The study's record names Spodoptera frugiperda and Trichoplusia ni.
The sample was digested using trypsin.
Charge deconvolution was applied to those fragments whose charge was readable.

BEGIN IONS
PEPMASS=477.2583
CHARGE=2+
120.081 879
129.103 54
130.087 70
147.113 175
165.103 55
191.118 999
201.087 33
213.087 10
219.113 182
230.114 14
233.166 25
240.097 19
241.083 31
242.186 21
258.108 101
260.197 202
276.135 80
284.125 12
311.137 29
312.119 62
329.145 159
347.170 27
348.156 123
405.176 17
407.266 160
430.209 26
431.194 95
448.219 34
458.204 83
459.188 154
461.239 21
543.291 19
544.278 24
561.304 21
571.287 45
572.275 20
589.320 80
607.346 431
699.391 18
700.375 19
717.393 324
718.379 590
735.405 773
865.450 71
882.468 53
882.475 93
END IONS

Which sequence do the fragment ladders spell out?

Neutral precursor mass: 952.502 Da, from m/z 477.2583 at charge 2+.

The y ladder begins at 19.018 (water plus a proton) and is read from the C-terminus:
y1 147.113: +128.095 = K
y2 260.197: +113.084 = L/I
y3 407.266: +147.069 = F
y5 607.346: +200.080 = a gap that could be A + E
y6 735.405: +128.059 = Q
y7 882.475: +147.070 = F
Taking the last y ion from MH+ leaves 71.03 = A

b ladder from the N-terminus, baseline proton = 1.007:
b2 219.113: +218.106 = a gap that could be A + F
b3 347.170: +128.057 = Q

The steps fix AFQ{200.080}FLK, where a mass stands for residues that they leave open. Each L may be isoleucine.

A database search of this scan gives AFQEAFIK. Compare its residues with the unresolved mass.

- EA: calculated 200.080, observed 200.080
The peptide's calculated mass is 952.502 Da.

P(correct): 0.99
Fragment matches: 120.081 (Imm-F), 129.103 (y(1)-H2O), 130.087 (y(1)-NH3), 147.113 (y(1)), 191.118 (a(2)), 201.087 (EA internal), 219.113 (b(2)), 230.114 (QE-CO internal), 240.097 (QE-H2O internal), 242.186 (y(2)-H2O), 258.108 (QE internal), 260.197 (y(2)), 276.135 (FQ internal), 311.137 (QEA-H2O internal), 329.145 (QEA internal), 347.170 (b(3)), 348.156 (EAF internal), 405.176 (FQE internal), 407.266 (y(3)), 458.204 (b(4)-H2O), 459.188 (b(4)-NH3), 461.239 (EAFI internal), 607.346 (y(5)), 717.393 (y(6)-H2O), 718.379 (y(6)-NH3), 735.405 (y(6)), 865.450 (y(7)-NH3), 882.475 (y(7))